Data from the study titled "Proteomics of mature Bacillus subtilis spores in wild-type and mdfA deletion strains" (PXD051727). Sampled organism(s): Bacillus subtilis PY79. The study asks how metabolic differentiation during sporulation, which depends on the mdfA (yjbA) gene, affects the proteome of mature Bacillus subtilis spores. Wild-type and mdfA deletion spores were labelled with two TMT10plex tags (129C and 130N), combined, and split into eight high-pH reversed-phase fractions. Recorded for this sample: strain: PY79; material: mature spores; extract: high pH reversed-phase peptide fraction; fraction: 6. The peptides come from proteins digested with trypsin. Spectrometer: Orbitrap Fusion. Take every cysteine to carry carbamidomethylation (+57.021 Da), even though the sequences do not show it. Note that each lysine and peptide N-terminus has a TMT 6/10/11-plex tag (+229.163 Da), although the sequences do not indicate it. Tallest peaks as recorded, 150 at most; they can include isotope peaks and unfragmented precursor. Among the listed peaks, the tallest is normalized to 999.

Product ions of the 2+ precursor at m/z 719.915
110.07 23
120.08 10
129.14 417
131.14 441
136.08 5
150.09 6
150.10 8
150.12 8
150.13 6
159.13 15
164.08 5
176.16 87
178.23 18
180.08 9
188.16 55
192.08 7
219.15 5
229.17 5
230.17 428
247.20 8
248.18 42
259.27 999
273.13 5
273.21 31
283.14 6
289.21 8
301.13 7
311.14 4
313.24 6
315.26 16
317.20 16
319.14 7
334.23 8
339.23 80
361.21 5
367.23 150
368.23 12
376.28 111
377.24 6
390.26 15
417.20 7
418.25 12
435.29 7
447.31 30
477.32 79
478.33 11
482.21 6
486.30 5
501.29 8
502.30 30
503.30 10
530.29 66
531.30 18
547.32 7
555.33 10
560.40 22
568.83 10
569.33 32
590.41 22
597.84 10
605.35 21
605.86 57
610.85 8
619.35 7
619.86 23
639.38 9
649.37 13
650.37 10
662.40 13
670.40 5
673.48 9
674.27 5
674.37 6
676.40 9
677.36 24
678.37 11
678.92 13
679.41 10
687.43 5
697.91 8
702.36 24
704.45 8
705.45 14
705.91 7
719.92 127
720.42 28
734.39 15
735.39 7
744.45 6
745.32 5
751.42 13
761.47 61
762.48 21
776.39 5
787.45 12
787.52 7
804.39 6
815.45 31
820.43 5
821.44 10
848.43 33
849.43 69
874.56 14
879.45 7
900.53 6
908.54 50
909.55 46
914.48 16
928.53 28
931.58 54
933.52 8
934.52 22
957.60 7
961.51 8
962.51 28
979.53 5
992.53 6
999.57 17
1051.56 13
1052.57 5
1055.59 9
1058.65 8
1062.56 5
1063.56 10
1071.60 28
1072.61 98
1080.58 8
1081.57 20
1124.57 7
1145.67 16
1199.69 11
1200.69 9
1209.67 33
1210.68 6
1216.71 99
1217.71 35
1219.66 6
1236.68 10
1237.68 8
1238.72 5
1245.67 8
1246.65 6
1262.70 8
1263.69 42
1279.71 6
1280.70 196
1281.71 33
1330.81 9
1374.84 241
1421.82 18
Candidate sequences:
#1 HYFGNITK as its M+1 isotope: 90%
Modified residues: only the fixed ones | Bond coverage: 7 of 7 | Residues the ladder does not order: none
Peak labels: y1 +K 376.28 | y2 +T 477.32 | y3 +I 590.41 | y4 +N 704.45 | y5 +G 761.47 | y6 +F 908.54 | y7 +Y 1071.60 | b1 +H 367.23 | b2 +Y 530.29 | b3 +F 677.36 | b4 +G 734.39 | b5 +N 848.43 | b6 +I 961.51 | b7 +T 1062.56 | y4-17 687.43 | y5-17 744.45 | a1 339.23 | a2 502.30 | a3 649.37 | a5 820.43 | a6 933.52 | internal FGN 319.14 | internal YFGN 482.21 | imm. H 110.07 | imm. F 120.08 | imm. Y 136.08 | intact tag 230.17 | reporter ion 129.14 | reporter ion 131.14 | b1+i 368.23 | y2+i 478.33 | a2+i 503.30 | b2+i 531.30 | a3+i 650.37 | b3+i 678.37 | y4+i 705.45 | b4+i 735.39 | y5+i 762.48 | a5+i 821.44 | b5+i 849.43 | y6+i 909.55 | a6+i 934.52 | b6+i 962.51 | y7+i 1072.61